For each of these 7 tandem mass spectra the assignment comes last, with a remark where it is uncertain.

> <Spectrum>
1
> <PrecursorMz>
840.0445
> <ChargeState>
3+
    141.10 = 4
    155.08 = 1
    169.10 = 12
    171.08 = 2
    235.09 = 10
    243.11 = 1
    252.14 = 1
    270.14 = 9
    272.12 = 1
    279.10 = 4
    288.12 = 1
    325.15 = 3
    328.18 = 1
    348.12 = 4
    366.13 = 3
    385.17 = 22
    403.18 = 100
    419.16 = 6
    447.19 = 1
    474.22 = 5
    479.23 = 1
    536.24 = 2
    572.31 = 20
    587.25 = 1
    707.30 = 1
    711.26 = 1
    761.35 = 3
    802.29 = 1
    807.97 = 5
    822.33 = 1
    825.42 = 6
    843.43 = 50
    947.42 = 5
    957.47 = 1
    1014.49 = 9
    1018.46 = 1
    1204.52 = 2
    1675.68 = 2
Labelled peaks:
b2 155.08
internal AGN 243.11
internal P[Oxidation]GT 272.12
b4 325.15
y6-18(2+) 328.18
internal P[Oxidation]GTP[Oxidation] 385.17
b6 479.23
b7 536.24
y5 572.31
b9 761.35
y8-18 825.42
y8 843.43
b11 947.42
y9 957.47
y10 1014.49
b12 1018.46
b14 1204.52
b20 1675.68
First choice: GPP[Oxidation]GPGGPQGEAGEDGGAGNP[Oxidation]GTP[Oxidation]GQVR
Est. probability: 30%
Close rivals: GPPGP[Oxidation]GGPQGEAGEDGGAGNP[Oxidation]GTP[Oxidation]GQVR (5%); something else (65%)

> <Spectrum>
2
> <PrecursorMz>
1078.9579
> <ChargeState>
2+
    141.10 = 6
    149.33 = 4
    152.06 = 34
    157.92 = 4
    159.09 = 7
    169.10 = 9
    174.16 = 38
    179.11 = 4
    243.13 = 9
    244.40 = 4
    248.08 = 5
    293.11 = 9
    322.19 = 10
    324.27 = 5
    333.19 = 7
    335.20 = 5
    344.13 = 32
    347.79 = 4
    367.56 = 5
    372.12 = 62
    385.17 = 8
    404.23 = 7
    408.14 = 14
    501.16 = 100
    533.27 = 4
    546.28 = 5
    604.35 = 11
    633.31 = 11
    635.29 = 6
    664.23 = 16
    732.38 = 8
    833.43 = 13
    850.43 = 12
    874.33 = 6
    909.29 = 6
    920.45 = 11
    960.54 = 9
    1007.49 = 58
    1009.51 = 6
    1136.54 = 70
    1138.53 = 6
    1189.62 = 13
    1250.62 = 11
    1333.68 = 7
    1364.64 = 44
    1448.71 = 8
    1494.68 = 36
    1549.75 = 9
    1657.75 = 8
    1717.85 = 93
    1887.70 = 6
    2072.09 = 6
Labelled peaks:
internal IE 243.13
internal EY 293.11
y2 322.19
a3 344.13
b3 372.12
internal YED 408.14
b4 501.16
y4 546.28
y5 633.31
b5 664.23
y6 732.38
y7 833.43
y8 920.45
y9 1007.49
y10 1136.54
y12 1364.64
First choice: C[Pyro-carbamidomethyl]DIEYEDIESSTVSSHFR
Est. probability: 70%
Close rivals: something else (30%)

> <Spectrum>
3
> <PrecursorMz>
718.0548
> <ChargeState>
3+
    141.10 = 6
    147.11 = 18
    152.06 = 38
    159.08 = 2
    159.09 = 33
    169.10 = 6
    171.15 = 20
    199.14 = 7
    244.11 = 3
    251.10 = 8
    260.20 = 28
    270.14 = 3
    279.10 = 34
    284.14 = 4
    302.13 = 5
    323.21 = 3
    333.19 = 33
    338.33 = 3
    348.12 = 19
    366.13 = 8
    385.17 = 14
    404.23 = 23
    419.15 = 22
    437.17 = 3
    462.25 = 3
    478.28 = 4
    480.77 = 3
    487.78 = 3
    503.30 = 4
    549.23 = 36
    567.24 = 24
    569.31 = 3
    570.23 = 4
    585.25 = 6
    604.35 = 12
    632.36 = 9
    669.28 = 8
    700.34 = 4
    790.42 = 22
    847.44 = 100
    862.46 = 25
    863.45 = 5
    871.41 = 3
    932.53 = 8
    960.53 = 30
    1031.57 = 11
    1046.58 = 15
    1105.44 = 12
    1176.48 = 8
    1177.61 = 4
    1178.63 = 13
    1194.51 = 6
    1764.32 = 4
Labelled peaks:
y1 147.11
a2 171.15
b2 199.14
y2 260.20
b4-18 323.21
y4 462.25
y6 632.36
y8 862.46
b9 932.53
b10 1046.58
b11 1177.61
First choice: VVAAHPPFINMITEAVSN[Deamidated]LK
Est. probability: 98%
Chemical formula: C98H158N24O28S
Share of listed intensity explained: 19%
From protein: Histone H1.5 (hil-5, O01833)
Stretches of unproven order: A3-I9, T13-E14, A15-V16, S17-N18

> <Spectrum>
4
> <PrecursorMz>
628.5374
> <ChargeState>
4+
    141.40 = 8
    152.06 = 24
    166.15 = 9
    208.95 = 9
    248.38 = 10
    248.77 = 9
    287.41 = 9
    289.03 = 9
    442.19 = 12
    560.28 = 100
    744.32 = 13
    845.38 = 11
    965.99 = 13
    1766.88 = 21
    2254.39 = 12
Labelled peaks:
y6 560.28
b6 744.32
b14(2+) 845.38
First choice: TPEETWHLTETSYNPYGPSSGR selected as M+2
Est. probability: 60%
Close rivals: something else (40%)

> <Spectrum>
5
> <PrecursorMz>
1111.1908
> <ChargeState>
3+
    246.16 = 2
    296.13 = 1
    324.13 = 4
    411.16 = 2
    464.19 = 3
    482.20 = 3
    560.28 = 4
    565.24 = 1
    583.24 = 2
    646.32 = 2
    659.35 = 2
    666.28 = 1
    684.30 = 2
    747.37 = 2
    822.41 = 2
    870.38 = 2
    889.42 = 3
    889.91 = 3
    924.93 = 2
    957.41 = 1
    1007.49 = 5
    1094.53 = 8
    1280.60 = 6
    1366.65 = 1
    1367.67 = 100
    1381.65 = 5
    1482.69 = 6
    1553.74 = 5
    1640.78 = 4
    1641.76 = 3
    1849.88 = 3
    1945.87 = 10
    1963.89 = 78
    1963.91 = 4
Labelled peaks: no ion series assigned
First choice: unidentified

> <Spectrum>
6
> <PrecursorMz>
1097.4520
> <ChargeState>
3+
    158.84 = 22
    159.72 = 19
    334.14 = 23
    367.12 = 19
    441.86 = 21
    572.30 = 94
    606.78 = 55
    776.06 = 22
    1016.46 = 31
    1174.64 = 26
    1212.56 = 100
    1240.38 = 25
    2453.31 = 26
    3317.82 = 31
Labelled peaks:
y5 572.30
y11(2+) 606.78
y9 1016.46
y11 1212.56
First choice: DHMDSETAGNC[Carbamidomethyl]SDSVINDEPVEAEDPDNVK selected as M+1
Est. probability: 60%
Close rivals: something else (40%)

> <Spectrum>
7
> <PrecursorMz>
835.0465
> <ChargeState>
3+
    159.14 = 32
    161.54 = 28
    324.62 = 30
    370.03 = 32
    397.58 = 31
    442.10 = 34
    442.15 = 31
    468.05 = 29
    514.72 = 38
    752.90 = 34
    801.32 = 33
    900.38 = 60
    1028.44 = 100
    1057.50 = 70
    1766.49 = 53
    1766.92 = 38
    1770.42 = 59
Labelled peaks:
b9(2+) 514.72
b7 801.32
b8 900.38
b9 1028.44
y8 1057.50
First choice: C[Pyro-carbamidomethyl]LGDRTDVQMSSLSELQDYFR
Est. probability: 35%
Close rivals: something else (65%)

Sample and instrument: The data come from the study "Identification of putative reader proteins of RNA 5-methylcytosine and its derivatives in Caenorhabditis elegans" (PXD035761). The sample is from Caenorhabditis elegans. Protease for the digest: trypsin. MS used: Q Exactive. Multiply charged fragments may be listed at their singly charged m/z, since the data were charge-deconvoluted.